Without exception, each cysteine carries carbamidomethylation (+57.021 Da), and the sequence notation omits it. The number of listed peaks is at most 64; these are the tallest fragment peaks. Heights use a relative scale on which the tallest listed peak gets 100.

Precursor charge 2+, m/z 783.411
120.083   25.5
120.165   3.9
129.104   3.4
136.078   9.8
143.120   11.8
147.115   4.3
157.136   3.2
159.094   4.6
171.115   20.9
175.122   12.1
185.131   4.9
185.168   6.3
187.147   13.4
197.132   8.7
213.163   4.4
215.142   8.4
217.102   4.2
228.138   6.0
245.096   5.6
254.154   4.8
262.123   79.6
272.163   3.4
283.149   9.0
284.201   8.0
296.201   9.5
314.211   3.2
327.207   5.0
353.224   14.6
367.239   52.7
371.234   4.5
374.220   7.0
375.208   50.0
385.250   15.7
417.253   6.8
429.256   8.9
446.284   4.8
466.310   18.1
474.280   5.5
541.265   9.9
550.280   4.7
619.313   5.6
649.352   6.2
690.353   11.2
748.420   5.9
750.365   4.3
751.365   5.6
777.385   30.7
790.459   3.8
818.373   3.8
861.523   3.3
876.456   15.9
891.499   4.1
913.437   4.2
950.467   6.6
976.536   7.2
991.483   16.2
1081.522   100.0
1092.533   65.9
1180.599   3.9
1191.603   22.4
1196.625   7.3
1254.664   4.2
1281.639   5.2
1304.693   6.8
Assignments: y1+ 175.12 | y3+ 417.25 | y5+ 619.31 | y7+ 777.39 | y9+ 991.48 | y10+ 1092.53 | y11+ 1191.60 | y12+ 1304.69 | b2+ 262.12 | b3+ 375.21 | b4+ 474.28 | b6+ 690.35 | b8+ 876.46 | b2-NH3+ 245.10 | a4+ 446.28 | internal LV-CO 185.17 | internal LV 213.16 | internal NL 228.14 | internal LVT-H2O 296.20 | internal LVT 314.21 | internal NLV 327.21 | imm. F 120.08
Possible identities:
* FNLVTDVSASDIER, 0.90
Modified residues: none
Chemical formula: C67H108N18O25
Explained intensity: 48%
Bonds covered: 10 of 13
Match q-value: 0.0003
From protein: Heat-inducible transcription repressor HrcA (hrcA, A0A1D2JWR9)
Residues: 163-176
Order not fixed by the main ion series: F1-N2, S10-D11, I12-E13

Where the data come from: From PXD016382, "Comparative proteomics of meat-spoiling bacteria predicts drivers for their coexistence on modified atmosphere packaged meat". Sample details: material: bacterial cells; medium: meat simulation medium; time: exponential growth phase. Proteolytic enzyme: trypsin. MS instrument: Q Exactive HF-X | fragmentation: HCD.